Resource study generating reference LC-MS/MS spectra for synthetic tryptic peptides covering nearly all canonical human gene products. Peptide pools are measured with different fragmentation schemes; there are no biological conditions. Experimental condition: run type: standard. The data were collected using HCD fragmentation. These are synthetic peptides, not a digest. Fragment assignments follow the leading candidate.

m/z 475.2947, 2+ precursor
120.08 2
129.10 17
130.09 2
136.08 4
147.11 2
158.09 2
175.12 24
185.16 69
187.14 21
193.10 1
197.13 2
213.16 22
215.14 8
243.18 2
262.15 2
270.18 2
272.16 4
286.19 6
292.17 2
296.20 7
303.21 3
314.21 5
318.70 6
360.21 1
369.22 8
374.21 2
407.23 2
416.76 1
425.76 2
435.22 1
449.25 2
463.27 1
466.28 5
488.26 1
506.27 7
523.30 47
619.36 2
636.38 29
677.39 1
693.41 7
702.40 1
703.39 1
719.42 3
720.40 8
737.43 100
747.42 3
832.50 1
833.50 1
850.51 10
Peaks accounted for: 175.12 is y1 | 303.21 is y2 | 466.28 is y3 | 523.30 is y4 | 262.15 is y4²⁺ | 636.38 is y5 | 318.70 is y5²⁺ | 737.43 is y6 | 369.22 is y6²⁺ | 850.51 is y7 | 425.76 is y7²⁺ | 213.16 is b2 | 314.21 is b3 | 158.09 is y1-NH3 | 286.19 is y2-NH3 | 449.25 is y3-NH3 | 506.27 is y4-NH3 | 619.36 is y5-NH3 | 719.42 is y6-H2O | 720.40 is y6-NH3 | 360.21 is y6-H2O²⁺ | 832.50 is y7-H2O | 416.76 is y7-H2O²⁺ | 296.20 is b3-H2O | 185.16 is a2 | 187.14 is int IT-CO | 197.13 is int IT-H2O | 215.14 is int IT | 272.16 is int TLG | 292.17 is int YK | 435.22 is int TLGY | 136.08 is imm Y
Candidates:
1. VITLGYKR (0.99)
Elemental formula: C44H76N12O11 | Calculated monoisotopic mass: 948.5757 Da | Precursor error: -0.8 ppm | Matched intensity: 89% | Backbone bonds with an ion: 7 of 7 | Order not fixed by the main ion series: none